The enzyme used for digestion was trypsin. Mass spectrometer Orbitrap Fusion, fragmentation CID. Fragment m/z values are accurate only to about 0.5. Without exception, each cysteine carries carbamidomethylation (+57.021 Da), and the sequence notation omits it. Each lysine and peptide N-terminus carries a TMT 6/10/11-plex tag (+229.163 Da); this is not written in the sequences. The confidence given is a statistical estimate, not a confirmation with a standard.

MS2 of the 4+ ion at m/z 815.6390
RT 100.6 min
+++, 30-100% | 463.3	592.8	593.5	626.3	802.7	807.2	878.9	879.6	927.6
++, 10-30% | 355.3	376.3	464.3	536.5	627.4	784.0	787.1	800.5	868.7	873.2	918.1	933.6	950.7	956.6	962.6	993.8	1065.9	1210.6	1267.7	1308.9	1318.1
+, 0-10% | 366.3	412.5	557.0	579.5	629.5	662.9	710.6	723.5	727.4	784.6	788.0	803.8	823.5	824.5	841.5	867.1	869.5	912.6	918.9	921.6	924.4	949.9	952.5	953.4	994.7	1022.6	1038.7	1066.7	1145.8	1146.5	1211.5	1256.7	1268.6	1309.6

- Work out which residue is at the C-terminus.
  K, that is, lysine.

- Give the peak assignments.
  * 366.3 = b4(2+)
* 376.3 = y1
* 463.3 = y2
* 464.3 = y2 iso1
* 536.5 = b7(2+)
* 592.8 = b8(2+)
* 626.3 = y3
* 627.4 = y3 iso1
* 727.4 = y4
* 787.1 = b11(2+)
* 823.5 = y5-18
* 841.5 = y5
* 868.7 = b12(2+)
* 949.9 = b13(2+)
* 952.5 = y6-18
* 993.8 = b14(2+)
* 1038.7 = y15(2+)
* 1065.9 = b16(2+)
* 1145.8 = b17(2+)
* 1308.9 = b20-18(2+) or b20-17(2+)

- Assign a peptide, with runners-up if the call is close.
  TREDGPWIPYQYYSGSCENTYSK
Match probability: 0.99